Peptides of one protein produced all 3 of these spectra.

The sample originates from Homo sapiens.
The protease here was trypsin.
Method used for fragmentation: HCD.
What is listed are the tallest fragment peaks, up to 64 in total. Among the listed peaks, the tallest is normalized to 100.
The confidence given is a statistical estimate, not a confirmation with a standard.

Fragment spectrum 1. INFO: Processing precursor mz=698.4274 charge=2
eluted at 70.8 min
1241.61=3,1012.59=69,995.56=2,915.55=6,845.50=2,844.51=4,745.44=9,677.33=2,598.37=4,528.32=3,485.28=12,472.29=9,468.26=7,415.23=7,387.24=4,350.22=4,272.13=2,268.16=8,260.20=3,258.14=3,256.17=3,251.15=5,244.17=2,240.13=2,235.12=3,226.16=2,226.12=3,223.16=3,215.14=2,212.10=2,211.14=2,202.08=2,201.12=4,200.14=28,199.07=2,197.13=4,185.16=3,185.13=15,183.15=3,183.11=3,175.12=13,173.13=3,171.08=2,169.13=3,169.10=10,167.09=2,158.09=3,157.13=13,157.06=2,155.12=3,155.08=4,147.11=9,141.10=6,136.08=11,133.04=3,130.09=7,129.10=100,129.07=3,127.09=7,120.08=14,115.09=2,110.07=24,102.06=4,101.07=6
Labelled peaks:
- 175.12: y1+
- 485.28: y4+
- 598.37: y5+
- 745.44: y6+
- 844.51: y7+
- 915.55: y8+
- 1012.59: y9+
- 185.13: b2+
- 256.17: b3+
- 158.09: y1-NH3+
- 272.13: y2-NH3+
- 468.26: y4-NH3+
- 995.56: y9-NH3+
- 268.16: b6-NH3++
- 157.13: a2+
- 415.23: internal PAVF
- 120.08: F immonium
Candidate sequences:
#1 ALAKPAVFIPVNR (99%)

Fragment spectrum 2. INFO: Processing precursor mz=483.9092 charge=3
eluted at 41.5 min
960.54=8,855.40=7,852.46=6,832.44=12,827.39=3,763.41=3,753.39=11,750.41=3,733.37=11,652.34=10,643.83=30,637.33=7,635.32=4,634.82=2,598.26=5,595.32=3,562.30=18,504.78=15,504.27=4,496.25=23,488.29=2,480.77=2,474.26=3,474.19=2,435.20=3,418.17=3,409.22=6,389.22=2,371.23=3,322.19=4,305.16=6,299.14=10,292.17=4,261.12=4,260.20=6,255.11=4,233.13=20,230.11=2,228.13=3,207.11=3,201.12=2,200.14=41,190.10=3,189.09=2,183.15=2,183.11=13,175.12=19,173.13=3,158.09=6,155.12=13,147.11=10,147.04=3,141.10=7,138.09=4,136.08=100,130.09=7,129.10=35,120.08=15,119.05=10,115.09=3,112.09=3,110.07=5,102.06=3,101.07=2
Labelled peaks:
- 175.12: y1+
- 322.19: y2+
- 409.22: y3+
- 496.25: y4+
- 595.32: y5+
- 652.34: y6+
- 753.39: y7+
- 852.46: y8+
- 504.78: y9++
- 562.30: y10++
- 643.83: y11++
- 598.26: b4+
- 855.40: b7+
- 158.09: y1-NH3+
- 305.16: y2-NH3+
- 635.32: y6-NH3+
- 634.82: y11-H2O++
- 299.14: a2+
- 173.13: internal VT-CO
- 183.11: internal VT-H2O
- 201.12: internal VT
- 435.20: internal YDR
- 112.09: R-NH3 immonium
- 120.08: F immonium
- 136.08: Y immonium
Candidate sequences:
#1 YYDRVTGVSSFR (99%)

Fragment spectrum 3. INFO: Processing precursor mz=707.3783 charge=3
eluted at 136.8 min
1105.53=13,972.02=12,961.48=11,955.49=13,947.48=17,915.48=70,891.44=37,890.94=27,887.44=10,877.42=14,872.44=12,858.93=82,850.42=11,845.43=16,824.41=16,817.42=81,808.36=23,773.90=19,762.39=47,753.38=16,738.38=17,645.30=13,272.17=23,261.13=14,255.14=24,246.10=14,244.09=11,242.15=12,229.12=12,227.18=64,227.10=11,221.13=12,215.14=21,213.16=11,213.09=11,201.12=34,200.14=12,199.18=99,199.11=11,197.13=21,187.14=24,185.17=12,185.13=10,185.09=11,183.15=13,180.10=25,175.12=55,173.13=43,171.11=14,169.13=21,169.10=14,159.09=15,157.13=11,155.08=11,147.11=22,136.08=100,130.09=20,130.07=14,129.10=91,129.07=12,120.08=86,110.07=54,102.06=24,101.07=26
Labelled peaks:
- 175.12: y1+
- 272.17: y2+
- 762.39: y6+
- 877.42: y7+
- 1105.53: y9+
- 738.38: y12++
- 773.90: y13++
- 817.42: y14++
- 890.94: y15++
- 947.48: y16++
- 227.18: b2+
- 255.14: y2-NH3+
- 858.93: y15-CH4SO++
- 915.48: y16-CH4SO++
- 199.18: a2+
- 101.07: Q immonium
- 102.06: E immonium
- 120.08: F immonium
- 891.44: y15++ isotope
Candidate sequences:
#1 LLIM(ox)SATLRVEDFTQNPR (99%)

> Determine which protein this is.
Probable ATP-dependent RNA helicase DHX37 (DHX37, Q8IY37).

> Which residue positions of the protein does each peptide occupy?
ALAKPAVFIPVNR (229-241), LLIMSATLRVEDFTQNPR (404-421), YYDRVTGVSSFR (645-656).

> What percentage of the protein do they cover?
The coverage comes to 43 of 1157 residues, or 4%.